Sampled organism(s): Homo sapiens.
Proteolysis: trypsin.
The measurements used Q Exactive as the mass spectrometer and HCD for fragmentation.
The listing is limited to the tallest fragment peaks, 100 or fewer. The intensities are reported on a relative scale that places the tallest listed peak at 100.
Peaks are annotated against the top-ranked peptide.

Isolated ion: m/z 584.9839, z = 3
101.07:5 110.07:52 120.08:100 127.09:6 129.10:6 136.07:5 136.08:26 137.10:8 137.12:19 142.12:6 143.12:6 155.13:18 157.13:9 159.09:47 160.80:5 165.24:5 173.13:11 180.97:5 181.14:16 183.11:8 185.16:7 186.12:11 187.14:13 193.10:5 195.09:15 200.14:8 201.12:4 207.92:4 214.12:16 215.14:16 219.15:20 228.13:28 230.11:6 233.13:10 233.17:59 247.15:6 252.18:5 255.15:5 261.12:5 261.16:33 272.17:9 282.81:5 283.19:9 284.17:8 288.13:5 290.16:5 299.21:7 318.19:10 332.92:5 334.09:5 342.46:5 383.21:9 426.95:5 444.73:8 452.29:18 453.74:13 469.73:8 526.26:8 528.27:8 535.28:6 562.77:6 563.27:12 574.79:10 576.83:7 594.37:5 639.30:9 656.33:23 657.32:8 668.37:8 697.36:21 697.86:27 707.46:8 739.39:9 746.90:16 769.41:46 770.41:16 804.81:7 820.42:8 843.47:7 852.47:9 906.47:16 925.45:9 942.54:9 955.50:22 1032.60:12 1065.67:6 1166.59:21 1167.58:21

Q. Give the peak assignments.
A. 181.14 y_1, 452.29 y_4, 668.37 y_6, 769.41 y_7, 906.47 y_8, 453.74 y_8++, 1166.59 y_10, 697.36 y_13++, 746.90 y_14++, 820.42 y_15++, 261.16 b_2, 444.73 y_8-H2O++, 526.26 y_9-H2O++, 574.79 y_10-H2O++, 233.17 a_2, 173.13 internal SL-CO, 183.11 internal SL-H2O, 201.12 internal SL, 214.12 internal VGG, 228.13 internal GGL, 233.13 internal PY-CO, 261.12 internal PY, 110.07 H immonium, 120.08 F immonium, 136.08 Y immonium, 697.86 y_13++ isotope

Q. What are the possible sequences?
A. IFVGGLPYHTTDASLR[Label:13C(6)] (99%)